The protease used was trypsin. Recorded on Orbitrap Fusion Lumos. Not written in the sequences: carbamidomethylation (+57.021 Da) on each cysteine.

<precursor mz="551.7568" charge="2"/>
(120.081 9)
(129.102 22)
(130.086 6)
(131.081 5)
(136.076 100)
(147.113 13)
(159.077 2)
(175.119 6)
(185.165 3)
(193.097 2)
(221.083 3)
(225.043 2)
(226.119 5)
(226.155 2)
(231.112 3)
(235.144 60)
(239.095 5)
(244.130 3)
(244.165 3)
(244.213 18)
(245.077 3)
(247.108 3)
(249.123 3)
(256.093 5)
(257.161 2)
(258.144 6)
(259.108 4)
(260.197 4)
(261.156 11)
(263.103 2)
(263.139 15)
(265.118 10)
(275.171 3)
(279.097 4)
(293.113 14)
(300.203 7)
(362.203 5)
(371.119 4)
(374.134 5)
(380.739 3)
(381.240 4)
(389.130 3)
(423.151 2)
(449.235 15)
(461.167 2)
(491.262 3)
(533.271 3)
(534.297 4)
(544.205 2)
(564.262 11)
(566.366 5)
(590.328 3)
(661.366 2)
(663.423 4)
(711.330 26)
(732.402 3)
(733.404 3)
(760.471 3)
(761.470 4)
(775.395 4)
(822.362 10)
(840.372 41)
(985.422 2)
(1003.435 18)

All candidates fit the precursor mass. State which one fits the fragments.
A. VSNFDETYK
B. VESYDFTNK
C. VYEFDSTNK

Pick C, VYEFDSTNK. The b and y ion matches total 2 for A, 4 for B and 9 for C.

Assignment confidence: 99%
Marked peaks:
| m/z | ion |
|---|---|
| 120.08 | immonium F |
| 129.10 | y1-H2O |
| 130.09 | y1-NH3 |
| 136.08 | immonium Y |
| 147.11 | y1 |
| 235.14 | a2 |
| 244.13 | y2-NH3 |
| 261.16 | y2 |
| 263.10 | internal FD |
| 263.14 | b2 |
| 265.12 | internal YE-CO |
| 293.11 | internal YE |
| 362.20 | y3 |
| 449.24 | y4 |
| 564.26 | y5 |
| 711.33 | y6 |
| 822.36 | y7-H2O |
| 840.37 | y7 |
| 985.42 | y8-H2O |
| 1003.44 | y8 |